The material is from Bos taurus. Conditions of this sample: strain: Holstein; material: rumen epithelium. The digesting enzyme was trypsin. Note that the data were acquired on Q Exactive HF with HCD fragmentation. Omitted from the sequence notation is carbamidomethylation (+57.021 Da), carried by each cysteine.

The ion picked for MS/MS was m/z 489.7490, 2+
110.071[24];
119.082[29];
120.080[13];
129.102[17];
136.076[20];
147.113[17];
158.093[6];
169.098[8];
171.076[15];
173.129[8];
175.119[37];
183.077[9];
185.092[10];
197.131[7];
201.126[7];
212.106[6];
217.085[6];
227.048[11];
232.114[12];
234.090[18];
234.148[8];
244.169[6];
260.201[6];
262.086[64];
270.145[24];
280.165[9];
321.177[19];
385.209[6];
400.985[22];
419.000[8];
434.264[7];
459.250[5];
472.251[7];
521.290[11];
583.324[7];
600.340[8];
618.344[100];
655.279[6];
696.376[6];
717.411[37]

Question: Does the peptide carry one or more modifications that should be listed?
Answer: No, there is none to report.

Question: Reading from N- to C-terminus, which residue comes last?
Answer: Lysine, written K.

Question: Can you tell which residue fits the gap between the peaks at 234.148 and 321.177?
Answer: The gap comes to 87.029. The residue that fits is serine (S), residue mass 87.032.

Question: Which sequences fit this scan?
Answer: TCVPSLSSK
ID confidence: 0.99
Could also be: -

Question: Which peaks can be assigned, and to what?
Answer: 129.102 [y1-H2O], 147.113 [y1], 185.092 [internal PS], 234.090 [a2], 234.148 [y2], 262.086 [b2], 321.177 [y3], 385.209 [internal PSLS], 434.264 [y4], 521.290 [y5], 600.340 [y6-H2O], 618.344 [y6], 717.411 [y7]

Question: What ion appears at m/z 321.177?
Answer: What appears at m/z 321.177 is y3, namely the last 3 residues (SSK), charge 1+.